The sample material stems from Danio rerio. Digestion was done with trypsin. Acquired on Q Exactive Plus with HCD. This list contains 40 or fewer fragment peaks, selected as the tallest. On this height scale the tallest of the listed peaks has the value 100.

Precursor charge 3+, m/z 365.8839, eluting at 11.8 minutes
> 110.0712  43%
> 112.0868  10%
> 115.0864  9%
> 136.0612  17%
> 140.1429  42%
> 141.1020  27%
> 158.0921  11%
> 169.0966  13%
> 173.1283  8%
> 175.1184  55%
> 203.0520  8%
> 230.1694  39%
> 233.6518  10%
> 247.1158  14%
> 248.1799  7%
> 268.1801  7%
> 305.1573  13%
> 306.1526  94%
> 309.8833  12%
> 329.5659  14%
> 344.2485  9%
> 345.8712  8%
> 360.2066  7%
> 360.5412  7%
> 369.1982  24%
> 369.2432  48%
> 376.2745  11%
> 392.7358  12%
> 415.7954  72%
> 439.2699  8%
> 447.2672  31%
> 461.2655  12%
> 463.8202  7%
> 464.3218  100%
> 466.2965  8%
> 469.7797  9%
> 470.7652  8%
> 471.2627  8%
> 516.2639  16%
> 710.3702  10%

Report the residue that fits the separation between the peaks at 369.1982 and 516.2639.
Delta = 147.0657; match: phenylalanine (F) (residue mass 147.0684).

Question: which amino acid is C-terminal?
Residue: arginine (R).

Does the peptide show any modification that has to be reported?
Yes. Mods: a TMT 6/10/11-plex tag on the N-terminus.

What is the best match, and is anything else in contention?
(+229.16)-RPPFGHR [very strong, 99%]

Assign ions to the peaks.
175.1184: y1+ | 369.1982: y3+ | 516.2639: y4+ | 710.3702: y6+ | 392.7358: b5++ | 461.2655: b6++ | 158.0921: y1-NH3+ | 466.2965: b2-NH3+ | 233.6518: b2-NH3++ | 360.2066: precursor-NH3+++ | 110.0712: imm. H | 112.0868: imm. R-NH3 | 230.1694: whole tag | 360.5412: precursor-NH3+++ isotope

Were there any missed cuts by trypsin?
Missed cleavages: none.